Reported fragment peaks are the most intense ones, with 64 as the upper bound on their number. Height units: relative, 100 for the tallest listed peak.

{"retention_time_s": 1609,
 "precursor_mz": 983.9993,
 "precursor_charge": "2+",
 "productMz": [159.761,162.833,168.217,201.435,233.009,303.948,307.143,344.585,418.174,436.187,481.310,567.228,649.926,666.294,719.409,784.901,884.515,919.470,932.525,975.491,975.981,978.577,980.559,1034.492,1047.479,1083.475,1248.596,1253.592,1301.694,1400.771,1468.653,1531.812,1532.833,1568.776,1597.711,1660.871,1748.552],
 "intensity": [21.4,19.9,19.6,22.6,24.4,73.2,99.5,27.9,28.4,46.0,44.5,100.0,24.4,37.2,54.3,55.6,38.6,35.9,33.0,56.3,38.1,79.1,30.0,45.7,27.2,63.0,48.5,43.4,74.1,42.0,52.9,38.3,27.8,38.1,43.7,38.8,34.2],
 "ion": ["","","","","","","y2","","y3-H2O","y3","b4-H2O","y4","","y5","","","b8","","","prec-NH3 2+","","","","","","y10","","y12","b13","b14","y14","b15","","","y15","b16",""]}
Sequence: KLKETNGLSGSSVVMEC(cam)K, probability 90%
Mods: carbamidomethylation on C17
Precursor mass error: -1.2 ppm
Matched intensity: 52%
Bond coverage: 8 of 17
Protein's organism: Mus musculus
Order not fixed by the main ion series: K1-K3, T5-N6, G7-L8, S9-V13, C17-K18

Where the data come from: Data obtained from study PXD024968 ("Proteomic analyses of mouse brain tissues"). Source species: Mus musculus. The proteins underwent trypsin digestion. Fragment spectra were generated by HCD and measured on Q Exactive HF.